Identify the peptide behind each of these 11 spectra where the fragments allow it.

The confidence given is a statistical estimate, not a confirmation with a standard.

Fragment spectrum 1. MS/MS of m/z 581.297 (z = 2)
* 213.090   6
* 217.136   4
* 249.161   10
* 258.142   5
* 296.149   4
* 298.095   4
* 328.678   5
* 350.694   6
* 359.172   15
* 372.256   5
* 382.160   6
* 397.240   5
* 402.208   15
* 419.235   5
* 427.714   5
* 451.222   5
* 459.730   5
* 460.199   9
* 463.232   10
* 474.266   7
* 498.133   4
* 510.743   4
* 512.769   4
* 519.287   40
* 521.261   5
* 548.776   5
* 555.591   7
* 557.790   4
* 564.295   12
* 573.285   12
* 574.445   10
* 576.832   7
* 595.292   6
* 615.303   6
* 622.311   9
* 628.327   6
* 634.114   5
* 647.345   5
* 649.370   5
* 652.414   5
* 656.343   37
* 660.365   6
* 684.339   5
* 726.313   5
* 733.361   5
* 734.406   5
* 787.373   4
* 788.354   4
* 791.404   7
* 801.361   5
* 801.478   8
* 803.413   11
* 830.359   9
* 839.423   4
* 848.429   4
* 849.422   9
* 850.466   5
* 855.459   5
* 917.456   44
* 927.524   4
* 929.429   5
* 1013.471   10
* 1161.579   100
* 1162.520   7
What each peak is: 519.287 is y5; 656.343 is y6; 328.678 is y6^2; 803.413 is y7; 402.208 is y7^2; 917.456 is y8; 359.172 is b3; 217.136 is a2; 1161.579 is precursor
Best match: MLNFHGVSTR
Match probability: 0.60
Neutral mass: 1160.579 Da

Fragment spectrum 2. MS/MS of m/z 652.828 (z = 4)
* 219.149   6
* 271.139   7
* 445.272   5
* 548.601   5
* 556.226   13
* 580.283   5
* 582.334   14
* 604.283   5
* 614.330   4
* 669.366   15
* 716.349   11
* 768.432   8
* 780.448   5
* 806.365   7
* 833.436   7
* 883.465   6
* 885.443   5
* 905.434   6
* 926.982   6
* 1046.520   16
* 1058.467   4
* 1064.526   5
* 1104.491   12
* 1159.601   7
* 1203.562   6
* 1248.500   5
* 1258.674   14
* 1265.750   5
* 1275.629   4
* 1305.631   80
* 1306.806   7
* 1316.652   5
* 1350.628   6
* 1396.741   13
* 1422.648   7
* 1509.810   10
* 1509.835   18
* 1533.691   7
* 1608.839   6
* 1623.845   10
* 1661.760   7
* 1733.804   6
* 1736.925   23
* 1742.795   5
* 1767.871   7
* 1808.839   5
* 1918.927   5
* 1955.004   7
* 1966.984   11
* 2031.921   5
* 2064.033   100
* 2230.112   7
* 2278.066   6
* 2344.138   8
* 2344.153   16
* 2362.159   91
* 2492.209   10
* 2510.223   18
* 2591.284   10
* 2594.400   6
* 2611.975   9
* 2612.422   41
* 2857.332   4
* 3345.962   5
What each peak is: 445.272 is y4; 582.334 is y5; 669.366 is y6; 768.432 is y7; 883.465 is y8; 1046.520 is y9; 1159.601 is y10; 1258.674 is y11; 1623.845 is y14; 1736.925 is y15; 1966.984 is y17; 2064.033 is y18; 2362.159 is y21; 1350.628 is b12; 2278.066 is b20; 2230.112 is y20-H2O; 2344.153 is y21-H2O; 2492.209 is y22-NH3; 716.349 is b13-H2O^2; 219.149 is a2; 556.226 is int(PDDLD)
Best match: VFNT[-18.0106]TPDDLDLHVIYDVSHNIAK
Match probability: 0.40
Alternatives: VFNTT[-18.0106]PDDLDLHVIYDVSHNIAK (prob. 0.40)
Neutral mass: 2607.283 Da

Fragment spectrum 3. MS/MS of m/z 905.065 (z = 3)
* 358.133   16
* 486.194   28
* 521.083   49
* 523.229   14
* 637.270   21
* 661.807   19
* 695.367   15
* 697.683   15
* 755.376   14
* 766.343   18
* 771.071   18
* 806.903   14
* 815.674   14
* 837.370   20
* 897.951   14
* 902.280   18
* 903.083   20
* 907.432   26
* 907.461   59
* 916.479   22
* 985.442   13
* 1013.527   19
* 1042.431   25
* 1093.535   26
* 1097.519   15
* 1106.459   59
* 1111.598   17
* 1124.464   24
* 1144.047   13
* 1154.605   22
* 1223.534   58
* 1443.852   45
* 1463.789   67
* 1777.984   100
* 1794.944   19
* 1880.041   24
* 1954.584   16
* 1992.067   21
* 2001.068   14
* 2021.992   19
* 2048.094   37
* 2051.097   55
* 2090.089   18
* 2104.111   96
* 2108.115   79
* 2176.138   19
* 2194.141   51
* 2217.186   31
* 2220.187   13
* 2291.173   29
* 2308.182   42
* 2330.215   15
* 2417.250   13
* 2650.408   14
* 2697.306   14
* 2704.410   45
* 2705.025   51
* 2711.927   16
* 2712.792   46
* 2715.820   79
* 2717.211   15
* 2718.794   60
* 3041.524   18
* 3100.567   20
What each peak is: 523.229 is y4; 637.270 is y5; 1042.431 is y8; 1124.464 is b12; 1223.534 is b13; 1106.459 is b12-H2O
Best match: C[+57.0215]GM[+15.9949]GTASTAASIVVYWNYQNSTC[+57.0215]R
Match probability: 0.60
Neutral mass: 2712.173 Da

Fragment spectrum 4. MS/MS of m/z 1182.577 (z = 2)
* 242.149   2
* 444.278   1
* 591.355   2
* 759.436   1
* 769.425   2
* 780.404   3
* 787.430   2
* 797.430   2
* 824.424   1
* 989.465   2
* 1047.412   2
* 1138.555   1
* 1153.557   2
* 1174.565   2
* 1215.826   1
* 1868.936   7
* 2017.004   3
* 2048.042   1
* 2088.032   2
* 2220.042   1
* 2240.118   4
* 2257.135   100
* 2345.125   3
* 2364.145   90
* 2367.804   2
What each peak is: 444.278 is y4; 591.355 is y5; 242.149 is b3; 787.430 is b8; 769.425 is b8-H2O; 759.436 is a8; 2364.145 is precursor
Best match: GIAFPTSISVNNC[+57.0215]VC[+57.0215]H[+15.9949]FSPLK
Match probability: 0.35
Neutral mass: 2363.139 Da

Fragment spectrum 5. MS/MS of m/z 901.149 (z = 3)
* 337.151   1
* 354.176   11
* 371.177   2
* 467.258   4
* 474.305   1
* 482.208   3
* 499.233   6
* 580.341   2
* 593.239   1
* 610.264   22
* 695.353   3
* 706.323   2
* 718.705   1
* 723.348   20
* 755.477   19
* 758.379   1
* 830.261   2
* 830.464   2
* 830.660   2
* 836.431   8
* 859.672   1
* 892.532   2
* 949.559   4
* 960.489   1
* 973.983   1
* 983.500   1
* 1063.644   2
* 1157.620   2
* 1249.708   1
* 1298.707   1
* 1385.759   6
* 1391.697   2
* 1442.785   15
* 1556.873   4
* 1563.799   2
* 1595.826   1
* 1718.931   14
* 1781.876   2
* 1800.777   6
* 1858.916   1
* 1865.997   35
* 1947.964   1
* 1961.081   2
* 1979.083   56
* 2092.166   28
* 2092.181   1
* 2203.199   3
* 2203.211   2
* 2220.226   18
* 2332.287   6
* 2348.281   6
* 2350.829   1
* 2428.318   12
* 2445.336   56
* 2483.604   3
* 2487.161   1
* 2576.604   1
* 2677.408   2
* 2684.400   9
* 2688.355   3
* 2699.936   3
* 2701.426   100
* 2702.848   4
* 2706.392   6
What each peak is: 474.305 is y4; 755.477 is y7; 892.532 is y8; 949.559 is y9; 1385.759 is y13; 1442.785 is y14; 1718.931 is y16; 1865.997 is y17; 1979.083 is y18; 2092.166 is y19; 2220.226 is y20; 2348.281 is y21; 2445.336 is y22; 482.208 is b4; 610.264 is b5; 723.348 is b6; 836.431 is b7; 983.500 is b8; 973.983 is b17^2; 1961.081 is y18-H2O; 2203.199 is y20-NH3; 2428.318 is y22-NH3; 593.239 is b5-NH3; 706.323 is b6-NH3; 695.353 is a6; 2701.426 is precursor; 354.176 is int(PQQ); 467.258 is int(LPQQ); 580.341 is int(PQQII)
Best match: C[+39.9949]LPQQIIFYIGHGELGHPAILVSR
Match probability: 0.70
Neutral mass: 2700.425 Da

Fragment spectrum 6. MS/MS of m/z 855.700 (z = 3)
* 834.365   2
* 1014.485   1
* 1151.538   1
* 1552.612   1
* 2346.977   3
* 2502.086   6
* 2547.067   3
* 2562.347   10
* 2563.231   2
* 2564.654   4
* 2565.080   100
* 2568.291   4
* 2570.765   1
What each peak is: 1014.485 is y9; 1151.538 is y10; 2346.977 is y19; 834.365 is precursor-CH4SO^3; 2565.080 is precursor
Best match: AFWM[+15.9949]EHSHDQEHGGFFTC[+57.0215]LGR
Match probability: 0.55
Neutral mass: 2564.078 Da

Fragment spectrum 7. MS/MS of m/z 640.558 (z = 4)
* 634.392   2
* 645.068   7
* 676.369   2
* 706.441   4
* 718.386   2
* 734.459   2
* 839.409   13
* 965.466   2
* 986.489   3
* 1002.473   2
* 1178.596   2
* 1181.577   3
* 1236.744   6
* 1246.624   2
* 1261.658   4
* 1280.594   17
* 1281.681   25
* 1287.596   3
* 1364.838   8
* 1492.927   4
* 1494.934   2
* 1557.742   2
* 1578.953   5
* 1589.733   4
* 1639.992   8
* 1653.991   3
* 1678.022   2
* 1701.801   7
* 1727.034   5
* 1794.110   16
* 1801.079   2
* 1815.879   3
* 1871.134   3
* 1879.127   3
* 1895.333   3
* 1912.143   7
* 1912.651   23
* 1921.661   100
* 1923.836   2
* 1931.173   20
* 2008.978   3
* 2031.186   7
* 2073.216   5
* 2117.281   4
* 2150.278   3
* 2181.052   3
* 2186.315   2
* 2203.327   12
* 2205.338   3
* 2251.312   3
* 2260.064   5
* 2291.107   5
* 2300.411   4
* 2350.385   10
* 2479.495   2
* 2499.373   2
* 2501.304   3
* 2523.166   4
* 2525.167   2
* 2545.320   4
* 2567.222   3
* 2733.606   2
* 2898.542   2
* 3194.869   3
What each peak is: 839.409 is y7; 1002.473 is y8; 1701.801 is y14; 2008.978 is y17; 2181.052 is y19; 1557.742 is b14; 2291.107 is y20-H2O
Best match: YSQTAGHILSSQHFYPQHSSQR
Match probability: 0.55
Neutral mass: 2558.203 Da

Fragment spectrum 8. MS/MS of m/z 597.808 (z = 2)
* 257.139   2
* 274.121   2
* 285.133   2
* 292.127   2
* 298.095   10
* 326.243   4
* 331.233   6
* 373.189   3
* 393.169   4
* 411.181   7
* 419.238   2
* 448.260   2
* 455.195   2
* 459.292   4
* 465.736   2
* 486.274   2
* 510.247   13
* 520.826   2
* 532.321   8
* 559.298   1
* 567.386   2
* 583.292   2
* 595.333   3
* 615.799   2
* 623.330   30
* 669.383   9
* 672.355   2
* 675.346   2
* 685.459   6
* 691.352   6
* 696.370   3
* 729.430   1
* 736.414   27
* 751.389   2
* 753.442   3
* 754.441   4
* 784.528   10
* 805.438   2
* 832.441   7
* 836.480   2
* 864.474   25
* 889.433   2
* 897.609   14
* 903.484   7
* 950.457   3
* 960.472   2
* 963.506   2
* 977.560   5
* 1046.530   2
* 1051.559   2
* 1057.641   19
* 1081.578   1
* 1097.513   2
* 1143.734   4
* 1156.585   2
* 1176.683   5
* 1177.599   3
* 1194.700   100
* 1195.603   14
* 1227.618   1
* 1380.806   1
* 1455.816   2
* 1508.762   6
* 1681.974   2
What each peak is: 419.238 is y3; 532.321 is y4; 669.383 is y5; 832.441 is y6; 903.484 is y7; 292.127 is b3; 274.121 is b3-H2O
Best match: SGFAYHLFPR
Match probability: 0.85
Modified residues: none
Protein match: ATP-dependent RNA helicase DHX30 (Dhx30, Q99PU8)
Species: Mus musculus
Neutral mass: 1193.601 Da

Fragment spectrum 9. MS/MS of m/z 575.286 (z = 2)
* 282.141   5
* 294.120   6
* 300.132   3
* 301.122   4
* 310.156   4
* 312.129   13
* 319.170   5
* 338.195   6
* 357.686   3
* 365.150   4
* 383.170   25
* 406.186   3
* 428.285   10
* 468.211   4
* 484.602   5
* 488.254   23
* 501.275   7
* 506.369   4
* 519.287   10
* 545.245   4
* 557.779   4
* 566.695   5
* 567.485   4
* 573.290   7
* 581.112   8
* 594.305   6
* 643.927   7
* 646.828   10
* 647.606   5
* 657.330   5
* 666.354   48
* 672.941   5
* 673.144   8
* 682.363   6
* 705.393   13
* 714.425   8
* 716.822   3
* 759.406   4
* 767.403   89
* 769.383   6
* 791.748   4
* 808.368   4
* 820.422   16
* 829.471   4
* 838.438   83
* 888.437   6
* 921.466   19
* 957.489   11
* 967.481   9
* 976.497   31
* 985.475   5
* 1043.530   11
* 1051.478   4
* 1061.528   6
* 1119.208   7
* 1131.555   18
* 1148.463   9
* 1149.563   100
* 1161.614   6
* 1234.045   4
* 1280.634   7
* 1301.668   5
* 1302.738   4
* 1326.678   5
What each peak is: 319.170 is y3; 519.287 is y5; 666.354 is y6; 767.403 is y7; 838.438 is y8; 488.254 is y9^2; 312.129 is b3; 383.170 is b4; 501.275 is y5-H2O; 820.422 is y8-H2O; 957.489 is y9-H2O; 294.120 is b3-H2O; 1149.563 is precursor
Best match: SSHATFSLSGR
Match probability: 0.99
Modified residues: none
Protein match: Smoothelin-like protein 2 (Smtnl2, Q8CI12)
Species: Mus musculus
Neutral mass: 1148.557 Da

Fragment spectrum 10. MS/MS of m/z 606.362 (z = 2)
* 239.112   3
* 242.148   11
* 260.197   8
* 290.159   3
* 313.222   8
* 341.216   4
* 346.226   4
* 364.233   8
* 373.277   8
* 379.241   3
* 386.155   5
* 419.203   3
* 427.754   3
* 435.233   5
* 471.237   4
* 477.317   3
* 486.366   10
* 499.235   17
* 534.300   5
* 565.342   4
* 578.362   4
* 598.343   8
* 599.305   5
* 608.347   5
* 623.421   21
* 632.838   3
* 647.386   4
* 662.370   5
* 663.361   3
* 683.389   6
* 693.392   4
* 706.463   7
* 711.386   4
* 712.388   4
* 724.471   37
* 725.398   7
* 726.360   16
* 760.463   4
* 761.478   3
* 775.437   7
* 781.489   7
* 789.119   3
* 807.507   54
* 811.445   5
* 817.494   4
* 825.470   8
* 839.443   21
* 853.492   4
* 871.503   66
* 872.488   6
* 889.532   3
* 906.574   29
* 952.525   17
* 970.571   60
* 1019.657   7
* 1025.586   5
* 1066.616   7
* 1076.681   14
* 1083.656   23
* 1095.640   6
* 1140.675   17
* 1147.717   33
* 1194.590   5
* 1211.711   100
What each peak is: 260.197 is y2; 373.277 is y3; 486.366 is y4; 623.421 is y5; 724.471 is y6; 871.503 is y7; 970.571 is y8; 1083.656 is y9; 1140.675 is y10; 242.148 is b3; 341.216 is b4; 726.360 is b7; 839.443 is b8; 952.525 is b9; 706.463 is y6-H2O; 807.507 is y7-CH4SO; 853.492 is y7-H2O; 906.574 is y8-CH4SO; 1019.657 is y9-CH4SO; 1066.616 is y9-NH3; 1076.681 is y10-CH4SO; 313.222 is a4; 811.445 is a8; 1211.711 is precursor; 239.112 is int(TH); 364.233 is int(HLI); 477.317 is int(HLIL); 499.235 is int(M[+15.9949]THL)
Best match: AGLVM[+15.9949]THLILK
Match probability: 0.99
Modified residues: oxidation on M5
Protein match: Condensin complex subunit 1 (Ncapd2, Q8K2Z4)
Species: Mus musculus
Neutral mass: 1210.709 Da

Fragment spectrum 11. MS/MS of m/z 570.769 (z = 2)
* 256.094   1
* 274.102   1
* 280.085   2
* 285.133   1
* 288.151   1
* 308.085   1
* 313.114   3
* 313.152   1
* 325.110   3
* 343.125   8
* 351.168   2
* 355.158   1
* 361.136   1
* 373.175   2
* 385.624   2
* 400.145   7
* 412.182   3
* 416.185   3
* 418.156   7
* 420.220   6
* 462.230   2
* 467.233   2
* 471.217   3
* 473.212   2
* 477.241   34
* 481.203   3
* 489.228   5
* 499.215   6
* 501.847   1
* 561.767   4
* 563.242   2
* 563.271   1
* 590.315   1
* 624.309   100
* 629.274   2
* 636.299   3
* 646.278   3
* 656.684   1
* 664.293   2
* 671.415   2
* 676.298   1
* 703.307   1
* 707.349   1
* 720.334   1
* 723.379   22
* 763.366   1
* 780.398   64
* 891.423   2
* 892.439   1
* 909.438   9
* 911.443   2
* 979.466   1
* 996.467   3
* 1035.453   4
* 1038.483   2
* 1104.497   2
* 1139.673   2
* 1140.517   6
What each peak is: none made
Best match: none found
Neutral mass: 1139.523 Da

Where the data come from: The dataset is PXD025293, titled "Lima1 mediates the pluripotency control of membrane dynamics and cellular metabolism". Source species: Mus musculus. Digestion enzyme: trypsin. These spectra were measured on timsTOF Pro. Fragment peaks have been charge-reduced to 1+ wherever their charge could be determined.